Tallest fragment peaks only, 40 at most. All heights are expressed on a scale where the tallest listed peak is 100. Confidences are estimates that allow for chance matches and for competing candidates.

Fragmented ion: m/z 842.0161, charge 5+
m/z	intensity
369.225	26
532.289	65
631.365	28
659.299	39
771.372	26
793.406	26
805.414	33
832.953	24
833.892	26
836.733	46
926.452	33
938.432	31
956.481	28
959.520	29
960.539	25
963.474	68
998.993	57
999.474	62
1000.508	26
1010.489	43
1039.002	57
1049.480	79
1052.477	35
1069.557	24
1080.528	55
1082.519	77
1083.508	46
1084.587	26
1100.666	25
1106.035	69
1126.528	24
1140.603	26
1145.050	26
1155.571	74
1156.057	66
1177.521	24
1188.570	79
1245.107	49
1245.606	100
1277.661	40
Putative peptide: TASSGSSVWEGQLQSLVLSEYASTEMSLHALYMHQLHK
Conf.: 0.90
Lower-ranked matches: none in contention
Mods: none | Calculated monoisotopic mass: 4205.0198 Da | Precursor error: +5.8 ppm | Explained intensity: 35% | Cleavages seen: 11 of 37 | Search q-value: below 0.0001 | From protein: Autophagy-related protein 9A (ATG9A, Q7Z3C6) | Neutral mass: 4205.044 Da
Identified fragments: {"b8-H2O": 659.299, "y7": 956.481, "y16²⁺": 963.474, "y17²⁺": 998.993, "y8": 1069.557, "y18²⁺": 1080.528, "y9": 1140.603, "y19²⁺": 1145.050, "b12": 1177.521, "y20²⁺": 1188.570, "y21²⁺": 1245.107, "y21²⁺+i": 1245.606, "y10": 1277.661}

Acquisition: organism=Homo sapiens. Whole-cell lysates of DIPG cells immunoprecipitated with anti-Flag affinity gel, eluates run on SDS-PAGE, Coomassie-stained bands excised, in-gel digested and analysed by LC-MS/MS on a Q Exactive HF; database search against human UniProt at 1% FDR. Sample conditions: material: anti-Flag immunoprecipitate from whole-cell lysate; extract: Flag affinity pull-down, SDS-PAGE gel bands. Enzymatic digestion was performed using trypsin. MS2 spectra: HCD, acquired on Q Exactive HF.